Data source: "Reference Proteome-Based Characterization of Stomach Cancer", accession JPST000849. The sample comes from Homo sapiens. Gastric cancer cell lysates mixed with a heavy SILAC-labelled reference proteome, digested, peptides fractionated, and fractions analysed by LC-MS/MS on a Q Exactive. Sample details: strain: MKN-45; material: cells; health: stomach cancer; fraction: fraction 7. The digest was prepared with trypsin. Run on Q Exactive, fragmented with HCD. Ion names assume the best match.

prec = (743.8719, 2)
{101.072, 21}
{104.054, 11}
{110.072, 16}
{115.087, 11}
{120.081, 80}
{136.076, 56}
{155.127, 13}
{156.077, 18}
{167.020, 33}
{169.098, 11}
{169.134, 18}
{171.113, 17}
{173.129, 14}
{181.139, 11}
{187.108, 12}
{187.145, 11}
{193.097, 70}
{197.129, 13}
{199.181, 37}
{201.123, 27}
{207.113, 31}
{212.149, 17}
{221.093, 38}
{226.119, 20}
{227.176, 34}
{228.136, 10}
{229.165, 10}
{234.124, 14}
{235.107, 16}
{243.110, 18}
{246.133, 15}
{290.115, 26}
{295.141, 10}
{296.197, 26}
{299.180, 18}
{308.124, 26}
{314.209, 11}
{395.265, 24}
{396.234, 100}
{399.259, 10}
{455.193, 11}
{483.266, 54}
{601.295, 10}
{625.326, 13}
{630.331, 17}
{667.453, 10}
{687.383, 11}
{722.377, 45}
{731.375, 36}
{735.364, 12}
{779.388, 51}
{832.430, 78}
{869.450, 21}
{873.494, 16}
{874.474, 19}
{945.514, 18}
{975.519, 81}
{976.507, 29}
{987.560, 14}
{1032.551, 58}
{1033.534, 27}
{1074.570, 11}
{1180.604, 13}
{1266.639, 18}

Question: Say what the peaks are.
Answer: 155.127 y1+, 212.149 y2+, 299.180 y3+, 396.234 y4+, 483.266 y5+, 630.331 y6+, 731.375 y7+, 832.430 y8+, 945.514 y9+, 1032.551 y10+, 1266.639 y12+, 221.093 b2+, 308.124 b3+, 455.193 b4+, 290.115 b3-H2O+, 193.097 a2+, 735.364 parent-NH3++, 173.129 int(SL-CO), 201.123 int(SL), 207.113 int(SF-CO), 235.107 int(SF), 120.081 immonium F, 136.076 immonium Y

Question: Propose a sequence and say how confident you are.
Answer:
- GYSFSLTTFSPSGK(+8) (prob. 99%)

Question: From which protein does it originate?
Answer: Proteasome subunit alpha type-2 (PSMA2, P25787), residues 5 to 18.

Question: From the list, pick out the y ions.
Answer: y1, y2, y3, y4, y5, y6, y7, y8, y9, y10 and y12.

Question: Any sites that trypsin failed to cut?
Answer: It has none.